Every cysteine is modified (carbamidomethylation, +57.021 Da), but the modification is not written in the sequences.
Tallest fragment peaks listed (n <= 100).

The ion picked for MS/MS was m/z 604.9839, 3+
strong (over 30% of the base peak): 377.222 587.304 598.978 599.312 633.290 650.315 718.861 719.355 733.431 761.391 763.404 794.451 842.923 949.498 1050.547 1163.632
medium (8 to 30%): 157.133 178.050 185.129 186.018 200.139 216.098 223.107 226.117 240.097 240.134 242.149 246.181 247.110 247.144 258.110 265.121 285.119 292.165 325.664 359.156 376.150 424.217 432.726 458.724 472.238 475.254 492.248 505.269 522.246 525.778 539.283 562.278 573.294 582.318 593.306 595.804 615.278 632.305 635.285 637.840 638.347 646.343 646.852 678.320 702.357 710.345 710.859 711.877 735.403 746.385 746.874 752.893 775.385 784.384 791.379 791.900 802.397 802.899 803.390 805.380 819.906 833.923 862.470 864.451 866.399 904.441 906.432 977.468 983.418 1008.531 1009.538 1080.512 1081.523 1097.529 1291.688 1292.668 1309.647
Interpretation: KYTEQITSEKLDMVK
Estimated confidence: firm
Mods: none | Molecular formula: C79H133N19O27S | Theoretical neutral mass: 1811.9339 Da | Precursor error: -2.2 ppm | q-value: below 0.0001 | Order not fixed by the main ion series: K10-L11
Peaks accounted for: precursor-NH3 3+ at 599.312, y9 at 1050.547, y8 at 949.498, y13 2+ at 761.391, y14 2+ at 842.923, precursor-H2O 3+ at 598.978, b5 at 650.315, b12 2+ at 718.861, y6 at 733.431, y3 at 377.222, b5-NH3 at 633.290, y10 at 1163.632, b6 at 763.404, internal TEQ at 359.156, y2 at 246.181, b14 2+ at 833.923, b13 2+ at 784.384, y7 at 862.470, a6 at 735.403, b2 at 292.165, y12 2+ at 710.859, y9 2+ at 525.778, b7 2+ at 432.726, y8 2+ at 475.254, y11 at 1291.688, b5-H2O at 632.305, b12-NH3 2+ at 710.345, y11-NH3 2+ isotope at 638.347, internal EQ at 258.110, y10 2+ at 582.318, internal QI at 242.149, y11-NH3 2+ at 637.840, b4 at 522.246, b9 isotope at 1081.523, b7 at 864.451, b7-NH3 2+ at 424.217, internal TEQI at 472.238, internal EQ-H2O at 240.097, b13-H2O 2+ at 775.385, y11 2+ at 646.343, y13-NH3 2+ at 752.893, b10-H2O 2+ at 595.804, y4 at 492.248, b5 2+ at 325.664, y12-NH3 2+ at 702.357, b9 at 1080.512

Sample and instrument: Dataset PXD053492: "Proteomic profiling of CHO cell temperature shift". Material from Cricetulus griseus was analysed. Recorded for this sample: strain: CHO-K1 (monoclonal antibody producing); material: cells; medium: SFM-II; treatment: 37 °C (no shift). Digest: trypsin. Instrument and fragmentation method: Orbitrap Eclipse, HCD.